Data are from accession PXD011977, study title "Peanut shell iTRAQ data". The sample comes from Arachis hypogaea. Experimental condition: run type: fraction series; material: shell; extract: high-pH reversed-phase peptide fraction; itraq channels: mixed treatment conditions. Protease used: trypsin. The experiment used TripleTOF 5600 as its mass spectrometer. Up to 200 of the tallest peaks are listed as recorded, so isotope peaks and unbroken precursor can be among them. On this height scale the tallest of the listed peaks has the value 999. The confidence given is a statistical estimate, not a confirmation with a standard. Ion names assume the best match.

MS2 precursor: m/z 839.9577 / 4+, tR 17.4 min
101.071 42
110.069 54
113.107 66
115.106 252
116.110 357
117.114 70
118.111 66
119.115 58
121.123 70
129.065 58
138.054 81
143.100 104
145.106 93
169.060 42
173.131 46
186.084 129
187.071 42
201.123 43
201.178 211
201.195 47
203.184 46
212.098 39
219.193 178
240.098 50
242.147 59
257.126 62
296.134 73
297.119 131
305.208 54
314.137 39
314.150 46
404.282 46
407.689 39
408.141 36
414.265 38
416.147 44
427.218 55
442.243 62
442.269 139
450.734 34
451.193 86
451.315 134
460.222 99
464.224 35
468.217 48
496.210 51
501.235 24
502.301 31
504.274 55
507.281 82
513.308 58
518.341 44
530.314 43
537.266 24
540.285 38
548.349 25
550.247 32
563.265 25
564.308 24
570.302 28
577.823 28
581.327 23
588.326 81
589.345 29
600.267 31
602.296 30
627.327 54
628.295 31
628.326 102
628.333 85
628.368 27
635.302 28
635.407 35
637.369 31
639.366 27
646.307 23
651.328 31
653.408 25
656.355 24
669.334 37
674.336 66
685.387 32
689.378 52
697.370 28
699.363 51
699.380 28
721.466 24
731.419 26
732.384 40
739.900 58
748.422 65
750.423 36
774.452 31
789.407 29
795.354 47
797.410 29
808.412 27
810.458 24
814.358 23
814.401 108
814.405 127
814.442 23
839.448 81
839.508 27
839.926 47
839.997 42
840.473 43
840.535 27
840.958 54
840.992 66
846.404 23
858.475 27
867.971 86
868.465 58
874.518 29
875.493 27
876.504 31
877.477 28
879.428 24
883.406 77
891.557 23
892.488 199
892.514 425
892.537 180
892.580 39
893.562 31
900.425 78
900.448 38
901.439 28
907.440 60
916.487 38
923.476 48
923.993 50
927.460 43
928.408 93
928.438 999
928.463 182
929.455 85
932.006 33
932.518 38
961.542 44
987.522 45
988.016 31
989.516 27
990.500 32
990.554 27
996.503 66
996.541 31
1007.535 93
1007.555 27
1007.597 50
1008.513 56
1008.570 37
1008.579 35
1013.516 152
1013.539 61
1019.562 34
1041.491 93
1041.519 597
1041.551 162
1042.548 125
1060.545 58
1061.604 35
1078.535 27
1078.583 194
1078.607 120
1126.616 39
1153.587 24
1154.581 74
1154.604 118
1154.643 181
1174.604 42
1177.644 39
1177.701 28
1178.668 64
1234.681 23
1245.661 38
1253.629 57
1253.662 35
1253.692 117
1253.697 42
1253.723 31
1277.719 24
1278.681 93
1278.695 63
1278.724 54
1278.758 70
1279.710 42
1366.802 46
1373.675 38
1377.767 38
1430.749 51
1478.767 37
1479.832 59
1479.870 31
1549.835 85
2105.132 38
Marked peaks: 101.071 [imm. Q], 110.069 [imm. H], 113.107 [reporter ion], 115.106 [reporter ion], 116.110 [reporter ion], 117.114 [reporter ion], 118.111 [reporter ion], 119.115 [reporter ion], 121.123 [reporter ion], 305.208 [intact tag], 442.269 [b1], 451.315 [y1], 504.274 [y6 2+], 513.308 [b2], 627.327 [b9 2+], 628.333 [b3], 689.378 [y10 2+], 699.363 [b4], 721.466 [y3], 739.900 [y11 2+], 810.458 [y20 3+], 814.401 [b5], 867.971 [y14 2+], 868.465 [y14 2+ iso1], 875.493 [y5-NH3], 892.537 [y5], 923.476 [y15-NH3 2+], 928.438 [b6], 932.006 [y15 2+], 987.522 [y16-NH3 2+], 988.016 [y16-NH3 2+ iso1], 990.500 [b16 2+], 1007.535 [y6], 1041.519 [b7], 1078.583 [y7], 1154.604 [b8], 1177.644 [y8], 1253.692 [b9], 1278.695 [y9], 1377.767 [y10], 1549.835 [y12]
Assignment: [iTRAQ8plex]-HADADNILVIQQGQATVTVAN[Deamidated]GNNRK[iTRAQ8plex]
P(correct): 0.99
Monoisotopic mass: 3355.8058 Da; Matched intensity: 36%; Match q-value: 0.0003; Precursor neutral mass: 3355.802 Da; Order taken from the database: I10-Q11, G13-Q14, G22-N23, N24-R25